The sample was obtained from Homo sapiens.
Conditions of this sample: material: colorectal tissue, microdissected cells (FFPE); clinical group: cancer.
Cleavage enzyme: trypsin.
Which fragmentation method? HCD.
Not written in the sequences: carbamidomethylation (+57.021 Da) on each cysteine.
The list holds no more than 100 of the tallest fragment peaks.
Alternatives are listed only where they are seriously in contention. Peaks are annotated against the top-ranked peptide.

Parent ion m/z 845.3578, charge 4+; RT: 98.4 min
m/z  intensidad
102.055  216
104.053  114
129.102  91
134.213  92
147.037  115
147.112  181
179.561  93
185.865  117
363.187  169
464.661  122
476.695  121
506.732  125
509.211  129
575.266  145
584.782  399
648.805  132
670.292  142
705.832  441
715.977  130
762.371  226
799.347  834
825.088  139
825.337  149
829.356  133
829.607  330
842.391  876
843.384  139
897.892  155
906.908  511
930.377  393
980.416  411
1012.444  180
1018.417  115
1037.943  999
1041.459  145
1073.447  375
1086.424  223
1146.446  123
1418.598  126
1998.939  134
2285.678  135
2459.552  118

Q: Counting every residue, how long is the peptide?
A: The peptide is 29 residues long.

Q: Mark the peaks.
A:
- 147.112: y(1)
- 363.187: y(3)
- 575.266: y(5)
- 1012.444: y(9)
- 506.732: y(9)^2
- 584.782: y(10)^2
- 648.805: y(11)^2
- 705.832: y(12)^2
- 762.371: y(13)^2
- 842.391: y(14)^2
- 906.908: y(15)^2
- 980.416: y(16)^2
- 1037.943: y(17)^2
- 1073.447: y(18)^2
- 715.977: y(18)^3
- 670.292: b(6)
- 799.347: b(7)
- 930.377: b(8)
- 129.102: y(1)-18
- 897.892: y(15)-18^2
- 1041.459: y(18)-64^2
- 1086.424: b(10)-18
- 829.356: prec-64^4
- 102.055: imm(E)
- 104.053: imm(M)
- 829.607: prec-64^4 iso1

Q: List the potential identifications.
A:
#1 VPTEENEMSSEADM(+15.99)ECLNQRPPENPDTDK, very strong, 98%

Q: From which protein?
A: Heat shock protein 105 kDa (HSPH1, Q92598), residues 501 to 529.

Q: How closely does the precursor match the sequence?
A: The m/z calculates to 845.3565, so the error is +1.5 ppm.